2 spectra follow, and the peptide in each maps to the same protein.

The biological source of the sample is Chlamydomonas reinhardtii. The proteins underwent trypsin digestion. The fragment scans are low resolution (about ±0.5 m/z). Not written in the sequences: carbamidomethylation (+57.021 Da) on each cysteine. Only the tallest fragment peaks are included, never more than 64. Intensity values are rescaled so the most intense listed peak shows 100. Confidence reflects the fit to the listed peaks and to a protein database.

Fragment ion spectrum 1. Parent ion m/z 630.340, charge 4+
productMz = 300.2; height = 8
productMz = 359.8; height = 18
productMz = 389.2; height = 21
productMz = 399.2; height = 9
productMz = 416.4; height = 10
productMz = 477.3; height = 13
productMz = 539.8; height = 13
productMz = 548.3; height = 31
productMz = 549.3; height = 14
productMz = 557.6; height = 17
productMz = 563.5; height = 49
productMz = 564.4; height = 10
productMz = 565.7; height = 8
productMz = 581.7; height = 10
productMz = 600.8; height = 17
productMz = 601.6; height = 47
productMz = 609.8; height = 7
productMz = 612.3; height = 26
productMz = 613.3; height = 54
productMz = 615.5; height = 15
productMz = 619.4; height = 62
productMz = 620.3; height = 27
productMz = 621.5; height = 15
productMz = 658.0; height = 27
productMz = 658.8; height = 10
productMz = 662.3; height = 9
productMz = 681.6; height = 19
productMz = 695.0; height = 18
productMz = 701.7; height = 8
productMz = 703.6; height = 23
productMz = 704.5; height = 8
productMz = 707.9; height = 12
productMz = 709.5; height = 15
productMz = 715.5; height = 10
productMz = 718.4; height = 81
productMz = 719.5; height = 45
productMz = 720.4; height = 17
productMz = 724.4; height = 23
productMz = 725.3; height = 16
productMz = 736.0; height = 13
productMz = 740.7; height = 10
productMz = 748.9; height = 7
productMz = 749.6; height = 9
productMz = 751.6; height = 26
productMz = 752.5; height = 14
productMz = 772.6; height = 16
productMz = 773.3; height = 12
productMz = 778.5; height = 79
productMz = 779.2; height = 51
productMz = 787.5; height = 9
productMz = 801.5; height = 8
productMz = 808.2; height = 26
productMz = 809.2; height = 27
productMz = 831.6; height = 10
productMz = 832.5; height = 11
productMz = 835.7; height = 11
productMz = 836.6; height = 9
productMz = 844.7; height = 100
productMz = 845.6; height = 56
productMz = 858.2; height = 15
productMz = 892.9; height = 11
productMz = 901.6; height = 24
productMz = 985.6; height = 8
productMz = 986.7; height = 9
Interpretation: SVLVSESLGLKPYENAIVAAMAAGK (confidence 99%)
What each peak is: b3 at 300.2, b4 at 399.2, y5 at 477.3, y6 at 548.3, y6+i at 549.3, b11(2+) at 557.6, b6 at 615.5, y7 at 619.4, y7+i at 620.3, y14(2+) at 703.6, y8 at 718.4, y8+i at 719.5, y23(3+) at 778.5, b15(2+) at 809.2, y9 at 831.6, b16(2+) at 844.7, b10 at 985.6

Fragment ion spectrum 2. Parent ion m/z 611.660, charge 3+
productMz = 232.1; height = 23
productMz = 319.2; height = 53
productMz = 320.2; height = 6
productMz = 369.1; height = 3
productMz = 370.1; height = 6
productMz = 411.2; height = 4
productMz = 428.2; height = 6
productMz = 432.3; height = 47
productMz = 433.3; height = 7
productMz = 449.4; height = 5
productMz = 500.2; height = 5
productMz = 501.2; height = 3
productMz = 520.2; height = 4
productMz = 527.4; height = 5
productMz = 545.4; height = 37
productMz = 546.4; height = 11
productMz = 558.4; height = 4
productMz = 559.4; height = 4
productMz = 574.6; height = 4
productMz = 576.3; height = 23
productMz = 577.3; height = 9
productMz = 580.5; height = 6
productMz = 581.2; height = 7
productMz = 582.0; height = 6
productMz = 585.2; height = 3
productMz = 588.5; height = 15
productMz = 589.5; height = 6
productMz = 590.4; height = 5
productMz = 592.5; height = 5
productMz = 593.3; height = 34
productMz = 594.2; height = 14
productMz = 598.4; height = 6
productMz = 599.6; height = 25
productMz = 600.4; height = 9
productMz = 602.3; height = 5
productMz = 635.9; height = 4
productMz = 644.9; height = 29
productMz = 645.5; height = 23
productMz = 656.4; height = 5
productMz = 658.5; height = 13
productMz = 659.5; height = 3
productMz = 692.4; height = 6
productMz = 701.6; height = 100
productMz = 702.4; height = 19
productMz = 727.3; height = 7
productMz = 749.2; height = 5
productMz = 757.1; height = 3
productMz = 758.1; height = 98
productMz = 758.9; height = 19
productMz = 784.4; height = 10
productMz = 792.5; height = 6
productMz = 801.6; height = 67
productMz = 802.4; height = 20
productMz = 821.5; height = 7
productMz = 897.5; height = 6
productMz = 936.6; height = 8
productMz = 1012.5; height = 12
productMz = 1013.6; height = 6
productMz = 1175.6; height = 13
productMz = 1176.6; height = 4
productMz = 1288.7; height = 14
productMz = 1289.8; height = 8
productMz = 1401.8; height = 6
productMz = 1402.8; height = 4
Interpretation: QDALDLAGLDYLILSGR (confidence 99%)
What each peak is: y2 at 232.1, y3 at 319.2, b4 at 428.2, y4 at 432.3, y4+i at 433.3, b9(2+) at 449.4, y5-18 at 527.4, y5 at 545.4, y5+i at 546.4, y11-18(2+) at 580.5, b11(2+) at 588.5, b12-18(2+) at 635.9, b12(2+) at 644.9, b6 at 656.4, y6 at 658.5, y6+i at 659.5, b13-18(2+) at 692.4, b13(2+) at 701.6, b7 at 727.3, b14(2+) at 758.1, b8 at 784.4, b15-18(2+) at 792.5, b15(2+) at 801.6, y7 at 821.5, b9 at 897.5, y8 at 936.6, b10 at 1012.5, b10+i at 1013.6, b11 at 1175.6, b11+i at 1176.6, b12 at 1288.7, b12+i at 1289.8, b13 at 1401.8, b13+i at 1402.8

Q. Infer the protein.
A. Uncharacterized protein (CHLRE_14g630847v5, A8IUU3).

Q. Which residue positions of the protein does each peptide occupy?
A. SVLVSESLGLKPYENAIVAAMAAGK (89-113), QDALDLAGLDYLILSGR (293-309).

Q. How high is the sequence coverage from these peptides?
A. Covered residues: 42/399 (11%).